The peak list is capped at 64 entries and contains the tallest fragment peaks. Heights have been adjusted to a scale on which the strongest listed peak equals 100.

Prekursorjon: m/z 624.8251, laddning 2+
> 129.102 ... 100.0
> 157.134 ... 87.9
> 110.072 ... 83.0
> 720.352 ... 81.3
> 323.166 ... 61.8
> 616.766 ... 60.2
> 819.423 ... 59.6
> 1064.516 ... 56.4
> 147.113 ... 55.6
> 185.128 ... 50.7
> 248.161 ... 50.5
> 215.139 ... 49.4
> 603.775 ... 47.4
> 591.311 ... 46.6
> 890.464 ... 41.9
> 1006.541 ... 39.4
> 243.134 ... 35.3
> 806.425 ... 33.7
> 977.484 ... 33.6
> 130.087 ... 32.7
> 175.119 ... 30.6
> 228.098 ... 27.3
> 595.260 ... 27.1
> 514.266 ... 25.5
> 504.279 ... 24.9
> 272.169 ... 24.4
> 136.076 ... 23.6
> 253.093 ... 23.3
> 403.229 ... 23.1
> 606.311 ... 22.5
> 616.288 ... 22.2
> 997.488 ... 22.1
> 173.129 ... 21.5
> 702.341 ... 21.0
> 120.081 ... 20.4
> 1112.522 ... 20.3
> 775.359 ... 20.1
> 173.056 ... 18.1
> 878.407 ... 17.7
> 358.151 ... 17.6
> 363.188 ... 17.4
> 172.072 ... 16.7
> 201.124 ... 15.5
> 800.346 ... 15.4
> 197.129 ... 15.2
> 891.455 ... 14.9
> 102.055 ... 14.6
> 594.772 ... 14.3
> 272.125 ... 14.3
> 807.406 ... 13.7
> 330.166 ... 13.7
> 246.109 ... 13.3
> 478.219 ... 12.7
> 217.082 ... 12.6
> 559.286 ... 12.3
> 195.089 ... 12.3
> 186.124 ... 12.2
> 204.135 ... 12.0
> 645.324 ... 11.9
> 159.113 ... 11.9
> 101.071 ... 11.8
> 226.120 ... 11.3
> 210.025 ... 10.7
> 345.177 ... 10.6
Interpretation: ALSSAVESTGQAK, probability 0.99
Mods: none
Calculated mass: 1247.6357 Da
Error: -0.1 ppm
Bonds covered: 9 of 12
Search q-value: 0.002
Protein match: Major vault protein (DPMN_006608, A0A9D4MVN2)
Cleavage: one end was not made by the enzyme
Order not shown by the fragments: A1-L2, G10-A12
Labelled peaks: 147.113 is y1, 403.229 is y4, 504.279 is y5, 591.311 is y6, 720.352 is y7, 819.423 is y8, 890.464 is y9, 977.484 is y10, 1064.516 is y11, 185.128 is b2, 129.102 is y1-H2O, 130.087 is y1-NH3, 201.124 is y2-NH3, 702.341 is y7-H2O, 157.134 is a2, 228.098 is internal SSA-H2O, 246.109 is internal SSA, 345.177 is internal SSAV, 101.071 is Q immonium, 102.055 is E immonium

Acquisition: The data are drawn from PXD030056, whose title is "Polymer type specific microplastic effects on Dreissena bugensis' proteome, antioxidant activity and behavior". The sample originates from Dreissena rostriformis bugensis. Conditions of this sample: material: digestive gland. Digestion: trypsin. MS used: Q Exactive HF-X.